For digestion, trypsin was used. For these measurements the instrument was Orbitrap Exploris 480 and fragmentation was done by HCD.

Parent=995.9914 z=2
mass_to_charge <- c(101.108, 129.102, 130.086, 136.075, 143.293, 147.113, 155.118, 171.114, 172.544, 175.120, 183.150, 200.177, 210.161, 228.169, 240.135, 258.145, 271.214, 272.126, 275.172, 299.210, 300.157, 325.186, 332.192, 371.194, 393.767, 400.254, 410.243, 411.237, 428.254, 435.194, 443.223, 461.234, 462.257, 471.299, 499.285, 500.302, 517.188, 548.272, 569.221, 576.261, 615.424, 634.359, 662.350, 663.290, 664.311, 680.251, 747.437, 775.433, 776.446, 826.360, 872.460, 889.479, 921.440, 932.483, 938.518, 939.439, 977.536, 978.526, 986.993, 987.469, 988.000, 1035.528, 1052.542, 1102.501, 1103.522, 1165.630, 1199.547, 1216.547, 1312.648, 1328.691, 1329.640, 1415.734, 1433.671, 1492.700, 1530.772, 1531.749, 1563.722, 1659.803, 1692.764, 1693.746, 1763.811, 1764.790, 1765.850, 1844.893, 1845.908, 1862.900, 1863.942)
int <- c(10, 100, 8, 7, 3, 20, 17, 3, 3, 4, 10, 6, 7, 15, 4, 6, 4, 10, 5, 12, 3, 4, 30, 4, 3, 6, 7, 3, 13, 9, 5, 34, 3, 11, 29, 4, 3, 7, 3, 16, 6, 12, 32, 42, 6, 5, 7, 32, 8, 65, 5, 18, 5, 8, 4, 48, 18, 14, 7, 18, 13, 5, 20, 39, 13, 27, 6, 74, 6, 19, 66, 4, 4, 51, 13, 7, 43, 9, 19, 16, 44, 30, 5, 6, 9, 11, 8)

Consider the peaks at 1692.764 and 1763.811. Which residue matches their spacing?
The observed gap, 71.047, agrees with the residue mass of alanine (A), 71.037.

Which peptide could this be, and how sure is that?
KVAEAYLNYLYSDEGQK
Est. probability: 0.99

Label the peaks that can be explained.
- 101.11: a1
- 129.10: y1-H2O
- 130.09: y1-NH3
- 136.08: Imm-Y
- 147.11: y1
- 171.11: internal-VA
- 200.18: a2
- 210.16: b2-H2O
- 228.17: b2
- 258.15: y2-NH3
- 271.21: a3
- 272.13: internal-AEA
- 275.17: y2
- 299.21: b3
- 300.16: internal-VAE
- 332.19: y3
- 371.19: internal-VAEA
- 400.25: a4
- 410.24: b4-H2O
- 428.25: b4
- 443.22: y4-H2O
- 461.23: y4
- 499.29: b5
- 576.26: y5
- 634.36: a6
- 662.35: b6
- 663.29: y6
- 747.44: a7
- 775.43: b7
- 826.36: y7
- 872.46: b8-NH3
- 889.48: b8
- 921.44: y8-H2O
- 939.44: y8
- 986.99: precursor-H2O(2+)
- 987.47: precursor-NH3(2+)
- 1035.53: b9-NH3
- 1052.54: b9
- 1102.50: y9
- 1165.63: b10
- 1216.55: y10
- 1328.69: b11
- 1329.64: y11
- 1415.73: b12
- 1492.70: y12
- 1530.77: b13
- 1563.72: y13
- 1659.80: b14
- 1692.76: y14
- 1763.81: y15
- 1844.89: b16
- 1845.91: b16 isotope
- 1862.90: y16